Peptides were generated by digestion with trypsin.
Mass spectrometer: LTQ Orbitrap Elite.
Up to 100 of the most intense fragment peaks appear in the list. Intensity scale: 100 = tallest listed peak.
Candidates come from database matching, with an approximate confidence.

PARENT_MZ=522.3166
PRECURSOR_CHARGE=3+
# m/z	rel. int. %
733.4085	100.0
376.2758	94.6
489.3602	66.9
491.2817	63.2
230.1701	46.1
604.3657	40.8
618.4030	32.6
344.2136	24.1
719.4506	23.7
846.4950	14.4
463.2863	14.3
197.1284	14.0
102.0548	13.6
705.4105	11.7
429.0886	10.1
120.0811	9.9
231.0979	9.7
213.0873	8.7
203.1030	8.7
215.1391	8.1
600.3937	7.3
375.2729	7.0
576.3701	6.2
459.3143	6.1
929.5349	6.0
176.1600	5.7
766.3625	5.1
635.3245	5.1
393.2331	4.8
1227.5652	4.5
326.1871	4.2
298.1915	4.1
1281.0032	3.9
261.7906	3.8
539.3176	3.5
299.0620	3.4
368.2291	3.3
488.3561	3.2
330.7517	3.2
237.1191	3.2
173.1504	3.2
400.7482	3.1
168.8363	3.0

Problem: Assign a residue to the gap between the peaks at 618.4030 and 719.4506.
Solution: They sit 101.0476 apart, and that matches threonine (T) (residue mass 101.0477).

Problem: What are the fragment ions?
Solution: imm E = 102.05, imm F = 120.08, int. LT-H2O = 197.13, int. TE-CO = 203.10, int. TE-H2O = 213.09, int. LT = 215.14, cleaved tag = 230.17, int. TE = 231.10, b1 = 344.21, y1 = 376.28, a2 = 463.29, y2 = 489.36, b2 = 491.28, a3 = 576.37, y3-H2O = 600.39, b3 = 604.37, y3 = 618.40, a4 = 705.41, y4 = 719.45, b4 = 733.41, b5 = 846.50, b6-H2O = 929.53

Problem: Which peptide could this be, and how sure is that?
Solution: (tmt)-NFLELTELK(tmt)
Chance of being right: 99%

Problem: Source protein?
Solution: V-type proton ATPase 116 kDa subunit a 1 (Atp6v0a1, P25286), residues 121 to 129.

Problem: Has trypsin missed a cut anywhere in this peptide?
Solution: No missed cleavages.